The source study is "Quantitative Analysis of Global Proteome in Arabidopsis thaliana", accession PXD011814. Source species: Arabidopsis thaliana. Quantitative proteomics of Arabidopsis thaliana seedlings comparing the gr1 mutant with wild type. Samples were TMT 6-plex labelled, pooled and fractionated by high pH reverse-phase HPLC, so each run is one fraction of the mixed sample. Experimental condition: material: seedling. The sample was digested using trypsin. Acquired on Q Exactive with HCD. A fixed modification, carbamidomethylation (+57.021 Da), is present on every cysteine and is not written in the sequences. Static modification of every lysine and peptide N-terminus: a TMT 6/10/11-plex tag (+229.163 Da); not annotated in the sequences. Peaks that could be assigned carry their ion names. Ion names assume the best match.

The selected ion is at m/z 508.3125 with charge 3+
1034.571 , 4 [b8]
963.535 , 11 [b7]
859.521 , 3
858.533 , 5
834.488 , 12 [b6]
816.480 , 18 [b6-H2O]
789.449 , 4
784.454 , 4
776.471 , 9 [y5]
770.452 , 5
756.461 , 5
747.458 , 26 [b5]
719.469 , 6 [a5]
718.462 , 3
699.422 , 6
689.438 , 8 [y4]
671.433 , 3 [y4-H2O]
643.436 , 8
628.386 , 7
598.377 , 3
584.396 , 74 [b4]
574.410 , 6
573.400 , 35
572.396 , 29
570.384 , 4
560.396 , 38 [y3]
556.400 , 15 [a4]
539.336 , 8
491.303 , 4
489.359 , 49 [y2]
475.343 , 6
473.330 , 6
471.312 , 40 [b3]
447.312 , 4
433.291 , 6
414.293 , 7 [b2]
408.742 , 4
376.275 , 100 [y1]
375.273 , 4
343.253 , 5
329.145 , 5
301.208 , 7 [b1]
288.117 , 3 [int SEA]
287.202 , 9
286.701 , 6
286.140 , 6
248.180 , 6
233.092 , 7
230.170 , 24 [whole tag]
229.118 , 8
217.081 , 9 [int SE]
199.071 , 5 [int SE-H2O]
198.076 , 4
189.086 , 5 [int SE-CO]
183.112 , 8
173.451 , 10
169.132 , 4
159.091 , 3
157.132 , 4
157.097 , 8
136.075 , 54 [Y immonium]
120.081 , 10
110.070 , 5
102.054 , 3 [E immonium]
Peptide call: AIGLYSEAIK
Estimated confidence: almost certain, 99%
Other candidates: none in contention
Mods: only the fixed ones
Molecular formula: C65[13C]8H121N13[15N]2O19
Matched intensity: 66%
Backbone bonds with an ion: 9 of 9
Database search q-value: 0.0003
Observed mass: 1521.916 Da
Residues whose order the peaks leave open: none